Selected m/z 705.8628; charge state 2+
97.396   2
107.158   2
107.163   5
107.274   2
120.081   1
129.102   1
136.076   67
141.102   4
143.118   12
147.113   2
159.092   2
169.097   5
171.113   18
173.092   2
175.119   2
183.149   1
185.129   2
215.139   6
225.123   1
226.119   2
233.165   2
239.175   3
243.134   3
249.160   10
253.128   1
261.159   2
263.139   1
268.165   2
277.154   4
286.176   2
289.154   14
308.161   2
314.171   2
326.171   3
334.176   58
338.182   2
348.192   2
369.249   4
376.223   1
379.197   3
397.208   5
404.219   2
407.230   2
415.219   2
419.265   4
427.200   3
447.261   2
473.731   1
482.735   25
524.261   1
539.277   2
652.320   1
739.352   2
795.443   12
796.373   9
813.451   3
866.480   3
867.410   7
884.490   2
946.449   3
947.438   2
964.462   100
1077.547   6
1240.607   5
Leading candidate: AVYLPAGSQWYR - 0.99
Modifications: none
Formula: C67H95N17O17
Precursor error: +1.3 ppm
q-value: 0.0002
Source protein: Alpha-glucosidase (PLOB_00004535, A0ABN8N9R5)
Residues: 745-756
Explained peaks:
* 136.076 = immonium Y
* 141.102 = PA-CO internal
* 143.118 = a2
* 159.092 = immonium W
* 169.097 = PA internal
* 171.113 = b2
* 175.119 = y1
* 226.119 = PAG internal
* 249.160 = YL-CO internal
* 263.139 = VY internal
* 277.154 = YL internal
* 334.176 = b3
* 338.182 = y2
* 376.223 = VYL internal
* 419.265 = a4
* 447.261 = b4
* 473.731 = y8-H2O 2+
* 482.735 = y8 2+
* 524.261 = y3
* 539.277 = y9 2+
* 652.320 = y4
* 739.352 = y5
* 796.373 = y6
* 867.410 = y7
* 946.449 = y8-H2O
* 947.438 = y8-NH3
* 964.462 = y8
* 1077.547 = y9
* 1240.607 = y10

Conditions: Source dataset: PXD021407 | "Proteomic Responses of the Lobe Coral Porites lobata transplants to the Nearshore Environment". Biological source: Porites lobata. The sample: material: coral fragment; extract: host S9 post-mitochondrial protein fraction, tryptic digest. Digestion enzyme: trypsin. Run on Q Exactive, fragmented with HCD.